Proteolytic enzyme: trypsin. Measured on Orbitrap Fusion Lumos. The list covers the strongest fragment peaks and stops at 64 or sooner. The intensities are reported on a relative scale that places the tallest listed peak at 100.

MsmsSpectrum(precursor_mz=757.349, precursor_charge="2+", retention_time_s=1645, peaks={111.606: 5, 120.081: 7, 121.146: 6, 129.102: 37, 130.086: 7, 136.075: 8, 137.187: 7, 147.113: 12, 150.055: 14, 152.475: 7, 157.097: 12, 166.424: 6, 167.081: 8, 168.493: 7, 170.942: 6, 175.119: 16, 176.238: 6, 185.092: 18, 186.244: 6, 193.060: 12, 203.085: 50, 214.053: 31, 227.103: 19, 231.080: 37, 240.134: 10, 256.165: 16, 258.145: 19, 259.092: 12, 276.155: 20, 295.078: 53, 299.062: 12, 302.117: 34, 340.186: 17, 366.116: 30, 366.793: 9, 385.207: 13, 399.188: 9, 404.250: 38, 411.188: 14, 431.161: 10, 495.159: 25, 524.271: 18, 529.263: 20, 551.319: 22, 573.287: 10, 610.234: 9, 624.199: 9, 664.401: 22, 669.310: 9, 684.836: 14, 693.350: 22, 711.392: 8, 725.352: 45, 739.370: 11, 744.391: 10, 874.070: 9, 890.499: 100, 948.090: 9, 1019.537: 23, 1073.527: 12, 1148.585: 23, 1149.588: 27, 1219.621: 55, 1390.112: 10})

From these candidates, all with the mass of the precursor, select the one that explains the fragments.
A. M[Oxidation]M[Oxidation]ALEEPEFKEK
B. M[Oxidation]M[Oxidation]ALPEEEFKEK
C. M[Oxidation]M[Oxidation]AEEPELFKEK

C
b and y ions with a match: 8 for A, 8 for B and 13 for C.

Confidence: almost certain
Annotation: 120.081 is immonium F; 129.102 is y1-H2O; 130.086 is y1-NH3; 147.113 is y1; 231.080 is b2-CH4SO; 258.145 is y2-H2O; 276.155 is y2; 295.078 is b2; 302.117 is b3-CH4SO; 340.186 is int(PEL); 366.116 is b3; 404.250 is y3; 431.161 is b4-CH4SO; 495.159 is b4; 551.319 is y4; 624.199 is b5; 664.401 is y5; 725.352 is prec-CH4SO++; 744.391 is int(PELFKE); 890.499 is y7; 1019.537 is y8; 1148.585 is y9; 1149.588 is y9 isotope; 1219.621 is y10